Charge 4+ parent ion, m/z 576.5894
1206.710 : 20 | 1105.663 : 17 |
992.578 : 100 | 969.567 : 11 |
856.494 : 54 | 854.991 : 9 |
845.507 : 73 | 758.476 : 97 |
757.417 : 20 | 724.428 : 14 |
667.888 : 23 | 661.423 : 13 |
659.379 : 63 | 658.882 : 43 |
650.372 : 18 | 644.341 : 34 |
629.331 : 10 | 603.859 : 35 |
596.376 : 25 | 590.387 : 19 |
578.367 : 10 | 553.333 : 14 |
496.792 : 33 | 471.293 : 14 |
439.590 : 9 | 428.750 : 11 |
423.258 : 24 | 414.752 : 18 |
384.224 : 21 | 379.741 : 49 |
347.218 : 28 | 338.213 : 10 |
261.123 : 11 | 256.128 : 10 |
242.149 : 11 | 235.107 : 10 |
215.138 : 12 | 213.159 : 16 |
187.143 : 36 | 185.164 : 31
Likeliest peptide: LVKPGTPYIQTIFSPATTLKK, probability 99%
Modifications: none
Chemical formula: C109H179N25O29
Intensity explained: 89%
Backbone bonds with an ion: 12 of 20
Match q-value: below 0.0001
Measured neutral mass: 2302.328 Da
Matched peaks: a2 at 185.164; int(TI-CO) at 187.143; b2 at 213.159; int(TI) at 215.138; int(FS) at 235.107; int(IQ) at 242.149; int(PGT) at 256.128; int(PY) at 261.123; b7-H2O++ at 338.213; b7++ at 347.218; y7++ at 379.741; int(KPGT) at 384.224; y8++ at 423.258; b8++ at 428.750; y9++ at 496.792; y10++ at 553.333; b6-H2O at 578.367; y5 at 590.387; b6 at 596.376; y11++ at 603.859; int(PGTPYI) at 629.331; y12-H2O++ at 658.882; y12-NH3++ at 659.379; y6 at 661.423; y12++ at 667.888; y13++ at 724.428; y7 at 758.476; y8 at 845.507; b8 at 856.494; b9 at 969.567; y9 at 992.578; y10 at 1105.663; y11 at 1206.710

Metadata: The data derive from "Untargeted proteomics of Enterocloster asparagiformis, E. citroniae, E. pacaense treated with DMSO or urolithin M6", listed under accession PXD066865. Sample details: material: cell lysate; treatment: vehicle (DMSO); time: 4 h. The sample was digested using trypsin. The spectra were recorded on Orbitrap Fusion.